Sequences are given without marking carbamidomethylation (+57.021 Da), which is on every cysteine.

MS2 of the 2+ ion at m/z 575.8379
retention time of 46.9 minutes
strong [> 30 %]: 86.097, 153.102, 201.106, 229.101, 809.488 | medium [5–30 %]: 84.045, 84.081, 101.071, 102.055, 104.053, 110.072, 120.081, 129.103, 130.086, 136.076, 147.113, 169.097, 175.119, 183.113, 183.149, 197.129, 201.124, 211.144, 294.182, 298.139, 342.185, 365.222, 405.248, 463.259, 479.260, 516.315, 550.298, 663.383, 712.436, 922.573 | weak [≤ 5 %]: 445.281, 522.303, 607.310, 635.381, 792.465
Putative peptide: PMLPPVANALK
Match confidence: 99%
Could also be: none
Molecular formula: C53H91N13O13S; Error: +2.8 ppm; Share of listed intensity explained: 73%; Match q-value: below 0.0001; Order not shown by the fragments: P1-M2, P5-V6, N8-L10
Fragment ions:
* 229.101 = b2
* 809.488 = y8
* 201.106 = a2
* 86.097 = imm(L/I)
* 712.436 = y7
* 405.248 = y8++
* 342.185 = b3
* 147.113 = y1
* 129.103 = y1-H2O
* 84.081 = imm(K-NH3)
* 550.298 = internal-PPVANA
* 922.573 = y9
* 130.086 = y1-NH3
* 294.182 = internal-PPV
* 104.053 = imm(M)
* 183.149 = internal-LP-CO
* 516.315 = y5
* 197.129 = internal-PV
* 479.260 = internal-PPVAN
* 211.144 = internal-LP
* 445.281 = y4
* 792.465 = y8-NH3

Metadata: Proteins were digested with trypsin. Spectra were acquired by HCD fragmentation.